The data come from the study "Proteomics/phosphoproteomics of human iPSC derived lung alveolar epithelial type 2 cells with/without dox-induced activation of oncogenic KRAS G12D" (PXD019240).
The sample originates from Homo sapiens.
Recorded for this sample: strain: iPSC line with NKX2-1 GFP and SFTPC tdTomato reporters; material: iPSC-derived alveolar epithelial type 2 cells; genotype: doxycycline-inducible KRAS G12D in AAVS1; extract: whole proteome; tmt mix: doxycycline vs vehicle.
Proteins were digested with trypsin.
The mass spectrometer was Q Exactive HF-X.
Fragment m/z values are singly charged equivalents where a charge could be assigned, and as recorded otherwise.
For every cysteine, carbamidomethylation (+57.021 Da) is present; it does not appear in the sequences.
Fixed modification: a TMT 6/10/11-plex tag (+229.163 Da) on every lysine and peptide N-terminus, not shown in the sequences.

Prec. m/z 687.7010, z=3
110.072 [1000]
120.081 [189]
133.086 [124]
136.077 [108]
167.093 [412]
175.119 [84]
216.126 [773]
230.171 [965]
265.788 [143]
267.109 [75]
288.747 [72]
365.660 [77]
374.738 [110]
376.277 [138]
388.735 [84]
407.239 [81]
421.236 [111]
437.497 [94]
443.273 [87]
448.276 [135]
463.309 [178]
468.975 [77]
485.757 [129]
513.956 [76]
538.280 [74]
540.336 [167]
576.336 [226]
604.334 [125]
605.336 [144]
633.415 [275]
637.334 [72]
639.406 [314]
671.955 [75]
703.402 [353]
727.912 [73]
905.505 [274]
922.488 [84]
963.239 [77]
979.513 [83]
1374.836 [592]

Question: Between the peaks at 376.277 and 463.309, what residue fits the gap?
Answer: The distance between the peaks is 87.032, which fits the residue mass of serine (S), 87.032.

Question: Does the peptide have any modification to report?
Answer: Yes - oxidation on M1.

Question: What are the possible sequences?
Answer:
#1 M[+15.9949]VQVHELGCEGISK	99%

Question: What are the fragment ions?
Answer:
376.277: y1
463.309: y2
633.415: y4
922.488: y6
979.513: y7
604.334: b3
703.402: b4
540.336: b3-64
639.406: b4-64
905.505: b6-64
448.276: a2
576.336: a3
110.072: imm(H)
230.171: whole tag

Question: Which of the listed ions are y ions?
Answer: y1, y2, y4, y6 and y7.

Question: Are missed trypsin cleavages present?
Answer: There are none.